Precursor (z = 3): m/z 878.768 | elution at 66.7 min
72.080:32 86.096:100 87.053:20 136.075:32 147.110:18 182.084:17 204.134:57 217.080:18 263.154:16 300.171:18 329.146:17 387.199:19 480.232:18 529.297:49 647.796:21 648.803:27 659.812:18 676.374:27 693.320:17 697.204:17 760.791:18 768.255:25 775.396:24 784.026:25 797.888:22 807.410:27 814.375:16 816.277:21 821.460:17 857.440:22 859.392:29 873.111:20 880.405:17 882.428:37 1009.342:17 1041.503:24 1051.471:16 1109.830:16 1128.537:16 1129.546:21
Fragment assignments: y2 +GK = 204.134, y5 +PEV = 529.297, y6 +F = 676.374, y7 +M = 807.410, y9 +YA = 1041.503, y10 +S = 1128.537, b2 +SE = 217.080, b8 = 821.460, b12(2+) = 647.796, immonium V = 72.080, immonium L/I = 86.096, immonium Y = 136.075, y10 13C = 1129.546
Hits:
1. SEIGHLALNDEDVLSYAMFPEVGK (prob. 0.90)
Formula: C117H180N28O39S
Explained intensity: 45%
Bond coverage: 9 of 23
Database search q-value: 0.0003
From protein: Oxaloacetate decarboxylase alpha chain (oadA, G4SUW2)
Neutral mass: 2633.282 Da
Order taken from the database: S1-E2, I3-L8, N9-D12, V13-L14, Y16-A17, P20-V22, G23-K24

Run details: The sample analysed here came from Methylotuvimicrobium alcaliphilum 20Z. The study asks how a Methylotuvimicrobium alcaliphilum strain adapted by laboratory evolution to tolerate rhamnolipids differs from its parent when grown on methane without rhamnolipids. The wild-type and adapted (DASS) strains were grown in triplicate in Pi medium under methane–air, and cells were harvested at 24 and 48 h for whole-proteome analysis. Proteomic results were combined with metabolite and fatty acid measurements. Batch cultures in 10 ml Pi medium (3% NaCl) under methane:air at 30°C; cells harvested at 24 and 48 h, stored at −80°C; whole-proteome digestion and LC-MS/MS per published protocol; label-free NSAF quantification. Peptides were produced with trypsin as the protease. Analysis was carried out on 6550 iFunnel Q-TOF LC/MS.